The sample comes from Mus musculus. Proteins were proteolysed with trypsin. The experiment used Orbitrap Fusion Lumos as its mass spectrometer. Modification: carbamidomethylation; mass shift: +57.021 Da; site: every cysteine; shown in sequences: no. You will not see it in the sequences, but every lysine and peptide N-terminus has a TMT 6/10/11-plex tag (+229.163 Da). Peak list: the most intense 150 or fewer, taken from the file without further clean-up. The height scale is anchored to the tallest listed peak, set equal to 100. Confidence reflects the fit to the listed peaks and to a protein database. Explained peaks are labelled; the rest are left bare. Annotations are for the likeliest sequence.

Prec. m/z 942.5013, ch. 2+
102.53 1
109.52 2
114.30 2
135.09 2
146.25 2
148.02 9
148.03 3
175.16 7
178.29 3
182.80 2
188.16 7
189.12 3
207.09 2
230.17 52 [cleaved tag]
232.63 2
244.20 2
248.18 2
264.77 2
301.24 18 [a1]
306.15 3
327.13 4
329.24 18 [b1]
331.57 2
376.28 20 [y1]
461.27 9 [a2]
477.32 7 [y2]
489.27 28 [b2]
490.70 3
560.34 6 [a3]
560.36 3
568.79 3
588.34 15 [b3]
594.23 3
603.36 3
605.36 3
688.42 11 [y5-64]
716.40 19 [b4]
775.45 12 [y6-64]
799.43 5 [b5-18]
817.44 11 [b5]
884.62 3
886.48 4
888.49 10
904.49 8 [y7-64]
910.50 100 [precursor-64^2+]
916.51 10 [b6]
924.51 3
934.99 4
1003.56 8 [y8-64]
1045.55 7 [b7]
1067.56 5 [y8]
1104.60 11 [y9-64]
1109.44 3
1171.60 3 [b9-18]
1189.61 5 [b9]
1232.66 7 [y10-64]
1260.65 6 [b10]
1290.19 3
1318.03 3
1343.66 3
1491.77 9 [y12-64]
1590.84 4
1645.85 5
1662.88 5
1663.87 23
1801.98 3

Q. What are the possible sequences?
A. VCVQTVESGAM[Oxidation]TK
Posterior probability: 99%

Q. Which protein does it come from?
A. Isocitrate dehydrogenase [NADP], mitochondrial (Idh2, P54071), residues 401 to 413.

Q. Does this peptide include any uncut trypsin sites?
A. No.